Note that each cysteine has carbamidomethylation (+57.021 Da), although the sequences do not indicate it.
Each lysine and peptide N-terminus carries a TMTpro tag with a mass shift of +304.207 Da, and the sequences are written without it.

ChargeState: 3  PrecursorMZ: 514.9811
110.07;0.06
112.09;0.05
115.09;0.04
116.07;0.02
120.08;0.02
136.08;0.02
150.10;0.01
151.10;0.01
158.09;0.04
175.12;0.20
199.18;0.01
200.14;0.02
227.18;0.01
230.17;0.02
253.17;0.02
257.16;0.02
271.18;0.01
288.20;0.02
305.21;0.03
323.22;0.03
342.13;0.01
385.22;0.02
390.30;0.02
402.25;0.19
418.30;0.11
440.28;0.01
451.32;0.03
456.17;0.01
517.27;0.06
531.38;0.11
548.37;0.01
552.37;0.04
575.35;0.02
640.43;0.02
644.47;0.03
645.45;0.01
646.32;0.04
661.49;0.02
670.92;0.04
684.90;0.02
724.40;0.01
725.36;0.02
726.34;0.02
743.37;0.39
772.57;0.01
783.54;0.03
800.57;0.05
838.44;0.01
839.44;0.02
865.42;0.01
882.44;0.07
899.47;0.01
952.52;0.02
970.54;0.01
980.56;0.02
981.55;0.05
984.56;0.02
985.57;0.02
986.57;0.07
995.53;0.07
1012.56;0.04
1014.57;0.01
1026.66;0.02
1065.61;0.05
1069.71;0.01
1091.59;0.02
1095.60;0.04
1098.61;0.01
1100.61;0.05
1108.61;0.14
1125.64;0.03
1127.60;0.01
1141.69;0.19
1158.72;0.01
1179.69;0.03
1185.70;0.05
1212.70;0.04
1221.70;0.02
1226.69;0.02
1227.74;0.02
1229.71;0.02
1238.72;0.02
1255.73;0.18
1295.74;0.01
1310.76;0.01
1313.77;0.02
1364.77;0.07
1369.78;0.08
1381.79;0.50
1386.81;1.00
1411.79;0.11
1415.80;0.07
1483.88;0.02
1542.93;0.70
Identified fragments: 175.12 y1; 288.20 y2; 402.25 y3; 517.27 y4; 646.32 y5; 743.37 y6; 899.47 y7; 1012.56 y8; 1125.64 y9; 418.30 b1; 531.38 b2; 644.47 b3; 800.57 b4; 1026.66 b6; 1141.69 b7; 1255.73 b8; 158.09 y1-NH3; 271.18 y2-NH3; 385.22 y3-NH3; 725.36 y6-H2O; 726.34 y6-NH3; 882.44 y7-NH3; 995.53 y8-NH3; 1108.61 y9-NH3; 783.54 b4-NH3; 1238.72 b8-NH3; 390.30 a1; 772.57 a4; 1227.74 a8; 1542.93 parent; 342.13 internal-PED; 456.17 internal-PEDN; 112.09 R-NH3 immonium; 305.21 whole tag
Top candidate: ILLRPEDNIR, probability 99%
Molecular formula: C62[13C]7H120N18[15N]2O19; Monoisotopic mass: 1541.9214 Da; Error: +0.0 ppm; Intensity explained: 49%; Bonds covered: 9 of 9; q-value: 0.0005; From protein: protein-serine/threonine phosphatase (Ssh2, A0ABK0L091); Taxon: Rattus norvegicus; Neutral mass: 1541.921 Da; Order not shown by the fragments: none

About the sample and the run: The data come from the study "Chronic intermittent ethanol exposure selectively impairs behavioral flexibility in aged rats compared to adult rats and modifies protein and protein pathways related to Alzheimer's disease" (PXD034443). The sample originates from Rattus norvegicus. Sample details: material: hippocampus; time: young adult (8 weeks old at start); tmt mix: ethanol gavage and water gavage rats; fraction: 9. Protein cleavage by trypsin. Instrument: Q Exactive HF.